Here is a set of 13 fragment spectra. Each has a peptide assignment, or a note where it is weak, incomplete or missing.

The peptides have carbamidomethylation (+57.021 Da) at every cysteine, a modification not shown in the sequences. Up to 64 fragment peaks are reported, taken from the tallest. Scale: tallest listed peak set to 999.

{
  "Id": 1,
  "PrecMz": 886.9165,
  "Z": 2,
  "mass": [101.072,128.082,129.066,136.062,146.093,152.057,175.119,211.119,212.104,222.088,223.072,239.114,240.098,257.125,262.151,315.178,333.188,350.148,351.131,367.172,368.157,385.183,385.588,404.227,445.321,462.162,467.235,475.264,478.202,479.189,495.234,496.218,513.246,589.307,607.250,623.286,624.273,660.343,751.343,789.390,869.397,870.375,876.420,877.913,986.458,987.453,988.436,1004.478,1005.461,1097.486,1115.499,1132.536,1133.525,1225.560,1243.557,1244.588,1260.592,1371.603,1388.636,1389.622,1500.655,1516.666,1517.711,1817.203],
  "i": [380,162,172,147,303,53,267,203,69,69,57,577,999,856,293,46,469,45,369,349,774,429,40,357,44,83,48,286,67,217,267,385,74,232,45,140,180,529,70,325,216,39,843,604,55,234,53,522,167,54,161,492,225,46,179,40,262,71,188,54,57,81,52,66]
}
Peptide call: QQQQQQQSEANAAASR (99%)
Observed mass: 1771.818 Da
Peak labels: 240.098 [b2-NH3] | 257.125 [b2] | 876.420 [y9] | 368.157 [b3-NH3] | 877.913 [precursor-H2O^2] | 239.114 [b2-H2O] | 660.343 [y7] | 1004.478 [y10] | 1132.536 [y11] | 333.188 [y3] | 385.183 [b3] | 496.218 [b4-NH3] | 101.072 [a1] | 404.227 [y4] | 367.172 [b3-H2O] | 789.390 [y8] | 262.151 [y2] | 475.264 [y5] | 175.119 [y1] | 495.234 [b4-H2O] | 1260.592 [y12] | 987.453 [y10-NH3] | 589.307 [y6] | 624.273 [b5-NH3] | 1243.557 [y12-NH3] | 1115.499 [y11-NH3] | 623.286 [b5-H2O] | 513.246 [b4] | 751.343 [b6-H2O] | 986.458 [y10-H2O] | 315.178 [y3-H2O]

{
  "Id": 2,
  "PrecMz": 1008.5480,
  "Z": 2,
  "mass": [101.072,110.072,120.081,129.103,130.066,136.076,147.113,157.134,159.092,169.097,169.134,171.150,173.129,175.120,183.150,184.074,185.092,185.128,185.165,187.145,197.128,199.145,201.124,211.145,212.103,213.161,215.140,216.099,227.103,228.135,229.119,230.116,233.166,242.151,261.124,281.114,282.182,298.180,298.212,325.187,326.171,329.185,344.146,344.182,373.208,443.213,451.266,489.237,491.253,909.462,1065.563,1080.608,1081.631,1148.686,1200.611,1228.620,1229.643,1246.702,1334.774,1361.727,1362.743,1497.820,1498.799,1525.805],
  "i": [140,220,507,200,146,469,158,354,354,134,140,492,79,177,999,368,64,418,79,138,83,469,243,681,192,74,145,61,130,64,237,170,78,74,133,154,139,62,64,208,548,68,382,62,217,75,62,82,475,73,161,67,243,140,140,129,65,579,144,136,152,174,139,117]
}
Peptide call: VVLDDIDPEITLLEYLR (90%)
Observed mass: 2015.081 Da
Peak labels: 1246.702 [y10] | 171.150 [a2] | 136.076 [imm(Y)] | 199.145 [b2] | 175.120 [y1] | 1361.727 [y11] | 451.266 [y3]

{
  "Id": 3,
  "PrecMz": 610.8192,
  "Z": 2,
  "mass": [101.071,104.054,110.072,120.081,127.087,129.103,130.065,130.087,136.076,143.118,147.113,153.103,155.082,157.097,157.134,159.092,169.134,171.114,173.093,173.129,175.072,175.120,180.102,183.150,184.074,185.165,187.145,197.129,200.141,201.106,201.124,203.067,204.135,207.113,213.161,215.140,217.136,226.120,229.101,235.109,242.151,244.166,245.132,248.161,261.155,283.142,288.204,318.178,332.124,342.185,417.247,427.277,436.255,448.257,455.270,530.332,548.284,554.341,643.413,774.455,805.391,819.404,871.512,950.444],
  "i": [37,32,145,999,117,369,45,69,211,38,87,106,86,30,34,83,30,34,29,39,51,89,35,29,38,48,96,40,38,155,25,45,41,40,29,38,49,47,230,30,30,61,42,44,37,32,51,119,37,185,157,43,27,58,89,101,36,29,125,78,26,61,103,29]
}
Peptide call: DSFPMIIVGNK (99%)
Observed mass: 1219.624 Da
Peak labels: 120.081 [imm(F)] | 129.103 [y1-H2O] | 342.185 [internal-PMI] | 417.247 [y4] | 643.413 [y6] | 318.178 [y3] | 871.512 [y8] | 530.332 [y5] | 455.270 [internal-PMII] | 147.113 [y1] | 774.455 [y7] | 130.087 [y1-NH3] | 175.072 [a2] | 203.067 [b2] | 332.124 [b3-H2O] | 261.155 [y2] | 104.054 [imm(M)] | 554.341 [internal-PMIIV] | 436.255 [y8^2]

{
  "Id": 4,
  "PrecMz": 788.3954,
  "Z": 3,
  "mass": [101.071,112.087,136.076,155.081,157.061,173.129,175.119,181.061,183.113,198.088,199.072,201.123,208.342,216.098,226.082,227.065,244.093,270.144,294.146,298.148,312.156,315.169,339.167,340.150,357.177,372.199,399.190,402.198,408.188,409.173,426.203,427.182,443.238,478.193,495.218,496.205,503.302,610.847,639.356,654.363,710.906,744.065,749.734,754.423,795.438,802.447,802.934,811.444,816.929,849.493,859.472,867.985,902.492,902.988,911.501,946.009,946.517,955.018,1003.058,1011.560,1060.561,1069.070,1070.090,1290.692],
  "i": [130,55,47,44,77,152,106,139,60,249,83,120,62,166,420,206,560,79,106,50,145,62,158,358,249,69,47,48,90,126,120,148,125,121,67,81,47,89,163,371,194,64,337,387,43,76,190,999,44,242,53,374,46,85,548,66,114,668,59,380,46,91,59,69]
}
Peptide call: QDLSSINSISSQRPLPVAGAS[+79.9663]R (99%)
Observed mass: 2362.164 Da
Peak labels: 811.444 [y16-H3PO4^2] | 955.018 [y19-H3PO4^2] | 244.093 [b2] | 911.501 [y18-H3PO4^2] | 226.082 [b2-H2O] | 754.423 [y15-H3PO4^2] | 1011.560 [y20-H3PO4^2] | 867.985 [y17-H3PO4^2] | 654.363 [y13-H3PO4^2] | 340.150 [b3-NH3] | 357.177 [b3] | 849.493 [y9-H3PO4] | 227.065 [b2-NH3] | 710.906 [y14-H3PO4^2] | 216.098 [a2] | 639.356 [y7-H3PO4] | 339.167 [b3-H2O] | 173.129 [internal-LS-CO] | 427.182 [b4-NH3] | 101.071 [a1] | 443.238 [y5-H3PO4] | 201.123 [internal-LS] | 426.203 [b4-H2O] | 175.119 [y1] | 1069.070 [y21-H3PO4^2] | 610.847 [y12-H3PO4^2] | 902.988 [b17-H2O^2] | 372.199 [y4-H3PO4] | 315.169 [internal-SIN] | 183.113 [internal-LS-H2O] | 112.087 [imm(R-NH3)] | 402.198 [internal-SSIN] | 503.302 [y10-H3PO4^2] | 1060.561 [y20^2]

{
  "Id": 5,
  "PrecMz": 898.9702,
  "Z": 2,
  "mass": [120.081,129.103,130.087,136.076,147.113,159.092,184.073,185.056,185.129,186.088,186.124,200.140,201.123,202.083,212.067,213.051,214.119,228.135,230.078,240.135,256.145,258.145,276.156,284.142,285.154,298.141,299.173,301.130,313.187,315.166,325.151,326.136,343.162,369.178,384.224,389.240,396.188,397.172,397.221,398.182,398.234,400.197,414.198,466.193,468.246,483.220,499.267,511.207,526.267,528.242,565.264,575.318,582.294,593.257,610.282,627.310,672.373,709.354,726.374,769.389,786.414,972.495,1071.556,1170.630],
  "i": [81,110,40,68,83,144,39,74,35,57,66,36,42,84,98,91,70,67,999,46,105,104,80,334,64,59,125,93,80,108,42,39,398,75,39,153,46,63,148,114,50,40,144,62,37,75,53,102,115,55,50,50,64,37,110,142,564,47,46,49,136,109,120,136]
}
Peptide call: DNLANVVVWNPWIEK (99%)
Observed mass: 1795.926 Da
Peak labels: 230.078 [b2] | 672.373 [y5] | 343.162 [b3] | 284.142 [internal-PW] | 389.240 [y3] | 397.221 [internal-PWI] | 414.198 [b4] | 159.092 [imm(W)] | 627.310 [b6] | 1170.630 [y9] | 786.414 [y6] | 299.173 [internal-NLA] | 1071.556 [y8] | 526.267 [internal-PWIE] | 398.182 [internal-WNP] | 129.103 [y1-H2O] | 610.282 [b6-NH3] | 972.495 [y7] | 315.166 [a3] | 256.145 [internal-PW-CO] | 258.145 [y2-H2O] | 212.067 [b2-H2O] | 301.130 [internal-WN] | 213.051 [b2-NH3] | 202.083 [a2] | 147.113 [y1] | 276.156 [y2] | 313.187 [internal-NVV] | 214.119 [internal-NV] | 228.135 [internal-NL] | 186.124 [internal-NV-CO] | 285.154 [internal-ANV] | 397.172 [b4-NH3] | 186.088 [internal-AN] | 528.242 [b5] | 499.267 [internal-VVWN] | 575.318 [y4] | 769.389 [y6-NH3] | 709.354 [b7-NH3] | 726.374 [b7] | 396.188 [b4-H2O] | 325.151 [b3-H2O] | 400.197 [internal-VWN] | 130.087 [y1-NH3] | 326.136 [b3-NH3] | 384.224 [internal-ANVV] | 200.140 [internal-NL-CO] | 185.129 [internal-LA]

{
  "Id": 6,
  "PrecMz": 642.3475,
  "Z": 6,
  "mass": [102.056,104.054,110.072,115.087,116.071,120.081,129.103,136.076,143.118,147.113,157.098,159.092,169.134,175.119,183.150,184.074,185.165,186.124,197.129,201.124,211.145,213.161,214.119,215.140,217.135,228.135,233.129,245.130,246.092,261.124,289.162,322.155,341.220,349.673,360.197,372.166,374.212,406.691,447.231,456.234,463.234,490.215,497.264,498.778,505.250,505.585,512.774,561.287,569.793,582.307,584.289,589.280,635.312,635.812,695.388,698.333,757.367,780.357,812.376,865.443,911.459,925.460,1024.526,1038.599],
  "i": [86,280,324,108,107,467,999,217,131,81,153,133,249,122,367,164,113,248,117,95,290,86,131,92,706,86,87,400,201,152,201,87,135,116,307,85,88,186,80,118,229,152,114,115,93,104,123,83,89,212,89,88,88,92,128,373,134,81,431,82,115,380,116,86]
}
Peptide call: GVPLYAHISDLAGTKKPYVLPVPFM[+15.9949]NVLNGGSHAGGR (75%); else GVPLYAH[+15.9949]ISDLAGTKKPYVLPVPFMNVLNGGSHAGGR (10%)
Observed mass: 3848.041 Da
Peak labels (best match): 129.103 [a2] | 217.135 [internal-PF-CO] | 120.081 [imm(F)] | 812.376 [y9] | 245.130 [internal-PF] | 925.460 [y10] | 698.333 [y8] | 183.150 [internal-PL-CO] | 110.072 [imm(H)] | 360.197 [y4] | 211.145 [internal-PL] | 104.054 [imm(M)] | 169.134 [internal-VP-CO] | 186.124 [internal-NV-CO] | 463.234 [y10^2] | 136.076 [imm(Y)] | 582.307 [internal-PLYAH] | 289.162 [y3] | 406.691 [y9^2] | 157.098 [b2] | 261.124 [internal-PY] | 214.119 [internal-NV] | 695.388 [internal-PLYAHI] | 512.774 [y11^2] | 175.119 [y1] | 197.129 [internal-VP] | 349.673 [y8^2] | 1024.526 [y11] | 911.459 [y18-NH3^2] | 497.264 [y5] | 185.165 [internal-VL-CO] | 201.124 [internal-IS] | 584.289 [y6] | 569.793 [y12^2] | 233.129 [internal-PY-CO] | 228.135 [internal-LN] | 213.161 [internal-VL] | 372.166 [internal-YAH]

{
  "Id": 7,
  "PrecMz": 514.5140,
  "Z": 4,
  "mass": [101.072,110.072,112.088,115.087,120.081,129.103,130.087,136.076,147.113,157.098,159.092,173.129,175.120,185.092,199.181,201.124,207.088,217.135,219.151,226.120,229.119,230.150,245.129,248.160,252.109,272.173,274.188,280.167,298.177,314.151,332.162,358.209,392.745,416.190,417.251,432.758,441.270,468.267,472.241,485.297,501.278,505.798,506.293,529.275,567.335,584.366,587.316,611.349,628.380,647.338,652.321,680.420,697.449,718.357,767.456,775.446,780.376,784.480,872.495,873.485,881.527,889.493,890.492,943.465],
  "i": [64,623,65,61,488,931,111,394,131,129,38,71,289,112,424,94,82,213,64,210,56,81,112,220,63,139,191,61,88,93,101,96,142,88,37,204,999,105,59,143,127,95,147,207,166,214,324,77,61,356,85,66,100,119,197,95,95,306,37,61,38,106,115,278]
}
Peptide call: GVIIDKDFSHPQMPSEVR (90%)
Observed mass: 2054.027 Da
Peak labels: 441.270 [internal-VIID] | 129.103 [a2] | 110.072 [imm(H)] | 120.081 [imm(F)] | 587.316 [y5] | 175.120 [y1] | 943.465 [y8] | 274.188 [y2] | 157.098 [b2] | 718.357 [y6] | 112.088 [imm(R-NH3)] | 101.072 [imm(Q)] | 472.241 [y8^2]

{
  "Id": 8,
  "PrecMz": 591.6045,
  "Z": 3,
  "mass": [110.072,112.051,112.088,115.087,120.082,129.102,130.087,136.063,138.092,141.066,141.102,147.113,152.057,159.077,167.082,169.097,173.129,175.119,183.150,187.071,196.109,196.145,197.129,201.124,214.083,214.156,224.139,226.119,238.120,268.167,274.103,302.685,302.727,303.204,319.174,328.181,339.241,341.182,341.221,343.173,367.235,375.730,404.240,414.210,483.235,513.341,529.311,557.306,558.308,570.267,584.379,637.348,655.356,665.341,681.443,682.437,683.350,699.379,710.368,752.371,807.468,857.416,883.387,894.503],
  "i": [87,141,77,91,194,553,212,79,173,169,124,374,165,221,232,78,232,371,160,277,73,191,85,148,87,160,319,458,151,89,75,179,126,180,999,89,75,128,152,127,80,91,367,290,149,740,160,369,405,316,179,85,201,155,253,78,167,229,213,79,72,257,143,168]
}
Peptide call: RGEAS[+79.9663]SISGS[+79.9663]PAPLGVK (65%); else RGEASS[+79.9663]ISGS[+79.9663]PAPLGVK (30%)
Observed mass: 1771.792 Da
Peak labels (best match): 513.341 [y5] | 129.102 [y1-H2O] | 147.113 [y1] | 404.240 [y9-H3PO4^2] | 570.267 [b6-H3PO4] | 414.210 [b4] | 130.087 [y1-NH3] | 303.204 [y3] | 584.379 [y6] | 894.503 [y10-H3PO4] | 683.350 [b7-H3PO4] | 341.221 [y7^2] | 483.235 [b5-H3PO4] | 343.173 [b3] | 375.730 [y8-H3PO4^2] | 268.167 [internal-PLG] | 367.235 [internal-PLGV] | 112.088 [imm(R-NH3)] | 807.468 [y9-H3PO4]

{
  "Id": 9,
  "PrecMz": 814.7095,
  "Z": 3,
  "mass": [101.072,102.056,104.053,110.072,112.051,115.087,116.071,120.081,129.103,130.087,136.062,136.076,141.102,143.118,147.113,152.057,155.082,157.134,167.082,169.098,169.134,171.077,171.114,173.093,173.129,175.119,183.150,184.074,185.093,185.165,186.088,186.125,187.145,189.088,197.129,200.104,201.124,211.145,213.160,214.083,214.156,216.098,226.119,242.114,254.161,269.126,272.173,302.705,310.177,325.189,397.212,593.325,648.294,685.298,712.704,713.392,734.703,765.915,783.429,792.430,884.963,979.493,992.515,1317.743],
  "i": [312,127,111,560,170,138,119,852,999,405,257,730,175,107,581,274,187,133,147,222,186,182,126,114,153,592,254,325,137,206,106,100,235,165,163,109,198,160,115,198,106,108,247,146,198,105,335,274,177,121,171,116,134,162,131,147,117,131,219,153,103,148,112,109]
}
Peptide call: SGS[+79.9663]M[+15.9949]SQNAHEIAEALRAPVSYK (45%); else S[+79.9663]GSM[+15.9949]SQNAHEIAEALRAPVSYK (40%)
Observed mass: 2441.107 Da
Peak labels (best match): 129.103 [y1-H2O] | 136.076 [imm(Y)] | 147.113 [y1] | 110.072 [imm(H)] | 130.087 [y1-NH3] | 101.072 [imm(Q)] | 783.429 [y14-H2O^2] | 214.083 [b3-H3PO4] | 310.177 [y2] | 397.212 [y3] | 792.430 [y14^2] | 102.056 [imm(E)] | 593.325 [y5] | 992.515 [y18^2] | 104.053 [imm(M)] | 1317.743 [y12] | 884.963 [y16^2]

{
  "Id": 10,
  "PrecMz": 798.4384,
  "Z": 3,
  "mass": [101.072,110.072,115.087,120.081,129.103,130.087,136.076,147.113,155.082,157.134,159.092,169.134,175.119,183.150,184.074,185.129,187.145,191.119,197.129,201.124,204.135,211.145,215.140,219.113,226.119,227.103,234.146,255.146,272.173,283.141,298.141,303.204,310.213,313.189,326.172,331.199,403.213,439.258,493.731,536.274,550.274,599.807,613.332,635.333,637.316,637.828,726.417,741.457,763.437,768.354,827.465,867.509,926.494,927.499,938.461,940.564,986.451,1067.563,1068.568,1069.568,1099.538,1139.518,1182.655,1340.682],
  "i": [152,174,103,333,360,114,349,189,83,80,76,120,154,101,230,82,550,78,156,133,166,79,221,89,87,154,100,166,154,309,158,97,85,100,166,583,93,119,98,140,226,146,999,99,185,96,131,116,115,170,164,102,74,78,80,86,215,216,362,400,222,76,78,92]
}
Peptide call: AFMLNHGSQLVAALLTIPGQPSK (99%)
Observed mass: 2392.293 Da
Peak labels: 613.332 [y6] | 331.199 [y3] | 129.103 [y1-H2O] | 120.081 [imm(F)] | 283.141 [internal-PGQ] | 550.274 [b10^2] | 1099.538 [b10] | 986.451 [b9] | 147.113 [y1] | 110.072 [imm(H)] | 827.465 [y8] | 101.072 [imm(Q)] | 599.807 [b11^2] | 726.417 [y7] | 130.087 [y1-NH3] | 234.146 [y2] | 313.189 [y3-H2O] | 493.731 [b9^2] | 1340.682 [b13] | 219.113 [b2] | 191.119 [a2]

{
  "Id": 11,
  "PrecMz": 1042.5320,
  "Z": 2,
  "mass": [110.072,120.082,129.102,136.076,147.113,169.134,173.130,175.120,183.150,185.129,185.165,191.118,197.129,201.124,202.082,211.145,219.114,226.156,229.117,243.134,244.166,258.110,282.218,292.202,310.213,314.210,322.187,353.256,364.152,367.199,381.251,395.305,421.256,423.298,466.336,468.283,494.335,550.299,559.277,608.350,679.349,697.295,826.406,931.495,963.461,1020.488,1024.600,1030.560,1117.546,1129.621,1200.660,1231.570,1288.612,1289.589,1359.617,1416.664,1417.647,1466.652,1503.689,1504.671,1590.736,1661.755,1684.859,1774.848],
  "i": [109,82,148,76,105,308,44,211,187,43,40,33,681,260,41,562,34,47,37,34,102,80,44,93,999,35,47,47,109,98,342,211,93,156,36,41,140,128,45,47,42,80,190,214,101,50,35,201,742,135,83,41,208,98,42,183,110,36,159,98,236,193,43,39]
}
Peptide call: IPVIASSGAGNPGHFEEVFR (99%)
Observed mass: 2083.049 Da
Peak labels: 310.213 [b3] | 1117.546 [y9] | 197.129 [internal-PV] | 211.145 [b2] | 381.251 [internal-PVIA] | 169.134 [internal-PV-CO] | 201.124 [internal-EV-CO] | 1590.736 [y15] | 395.305 [a4] | 175.120 [y1] | 1288.612 [y11] | 1661.755 [y16] | 826.406 [y6] | 183.150 [a2] | 1416.664 [y13] | 1503.689 [y14] | 423.298 [b4] | 494.335 [b5] | 550.299 [y4] | 110.072 [imm(H)] | 963.461 [y7] | 421.256 [y3] | 292.202 [b3-H2O] | 120.082 [imm(F)] | 697.295 [internal-PGHFEE] | 1020.488 [y8] | 322.187 [y2] | 282.218 [a3] | 185.129 [internal-IA] | 679.349 [y5] | 1359.617 [y12] | 1231.570 [y10] | 468.283 [internal-PVIAS] | 1774.848 [y17] | 229.117 [internal-EV] | 466.336 [a5]

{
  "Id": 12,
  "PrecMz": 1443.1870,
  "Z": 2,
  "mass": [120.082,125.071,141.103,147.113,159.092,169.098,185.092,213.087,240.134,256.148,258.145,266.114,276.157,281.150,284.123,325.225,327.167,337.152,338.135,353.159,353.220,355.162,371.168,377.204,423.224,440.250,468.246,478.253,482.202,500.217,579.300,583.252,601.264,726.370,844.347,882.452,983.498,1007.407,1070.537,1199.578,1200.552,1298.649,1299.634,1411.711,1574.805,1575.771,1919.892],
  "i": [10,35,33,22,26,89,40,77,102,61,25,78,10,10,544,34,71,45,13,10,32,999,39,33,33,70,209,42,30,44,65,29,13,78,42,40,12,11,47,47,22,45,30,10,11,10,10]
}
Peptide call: DPAAIPWSETGADYIVESTGVFTTTEK (99%)
Observed mass: 2884.359 Da
Peak labels: 355.162 [b4] | 284.123 [b3] | 468.246 [b5] | 240.134 [internal-PAA] | 169.098 [internal-PA] | 266.114 [b3-H2O] | 726.370 [y6] | 213.087 [b2] | 327.167 [a4] | 440.250 [a5] | 579.300 [y5] | 1070.537 [y10] | 1199.578 [y11] | 1298.649 [y12] | 337.152 [b4-H2O] | 500.217 [internal-PWSE] | 478.253 [y4] | 185.092 [a2] | 882.452 [y8] | 141.103 [internal-PA-CO] | 377.204 [y3] | 353.220 [internal-PAAI] | 159.092 [imm(W)] | 258.145 [y2-H2O] | 1200.552 [y22-H2O^2] | 147.113 [y1] | 601.264 [internal-PWSET] | 983.498 [y9] | 1574.805 [y14] | 120.082 [imm(F)] | 276.157 [y2]

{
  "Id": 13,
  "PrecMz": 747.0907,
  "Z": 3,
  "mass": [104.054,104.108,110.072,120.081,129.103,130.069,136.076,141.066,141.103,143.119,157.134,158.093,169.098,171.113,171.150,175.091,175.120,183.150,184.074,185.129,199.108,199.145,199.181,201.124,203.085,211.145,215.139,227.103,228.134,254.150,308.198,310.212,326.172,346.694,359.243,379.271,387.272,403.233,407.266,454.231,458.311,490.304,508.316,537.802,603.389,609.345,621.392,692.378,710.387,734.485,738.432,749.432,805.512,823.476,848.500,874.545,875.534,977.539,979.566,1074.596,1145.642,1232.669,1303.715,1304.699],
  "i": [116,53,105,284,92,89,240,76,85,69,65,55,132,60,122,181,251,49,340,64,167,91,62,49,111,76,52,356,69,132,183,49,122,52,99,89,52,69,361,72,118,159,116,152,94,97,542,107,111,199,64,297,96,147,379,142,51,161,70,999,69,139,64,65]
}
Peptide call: MAPPLVTLIASAPEVQYVALR (99%)
Observed mass: 2238.250 Da
Peak labels: 1074.596 [y9] | 848.500 [y7] | 407.266 [internal-PPLV] | 227.103 [internal-PE] | 749.432 [y6] | 175.120 [y1] | 136.076 [imm(Y)] | 308.198 [internal-PPL] | 175.091 [a2] | 199.108 [internal-PE-CO] | 977.539 [y8] | 537.802 [y9^2] | 823.476 [b8] | 1232.669 [y11] | 169.098 [internal-AP] | 326.172 [internal-PEV] | 458.311 [y4] | 508.316 [internal-PPLVT] | 104.054 [imm(M)] | 710.387 [b7] | 203.085 [b2] | 692.378 [b7-H2O] | 359.243 [y3] | 609.345 [b6] | 141.103 [internal-AP-CO] | 211.145 [internal-PL] | 454.231 [internal-PEVQ] | 143.119 [internal-VA-CO] | 228.134 [internal-VQ] | 1145.642 [y10] | 157.134 [internal-IA-CO] | 1303.715 [y12] | 185.129 [internal-IA] | 171.113 [internal-VA] | 158.093 [y1-NH3] | 215.139 [internal-TL] | 310.212 [internal-PLV] | 201.124 [internal-VT] | 183.150 [internal-PL-CO]

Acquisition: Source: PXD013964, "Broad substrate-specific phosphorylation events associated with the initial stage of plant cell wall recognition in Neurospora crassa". Taxon: Neurospora crassa. Protease: trypsin. For these measurements the instrument was Q Exactive.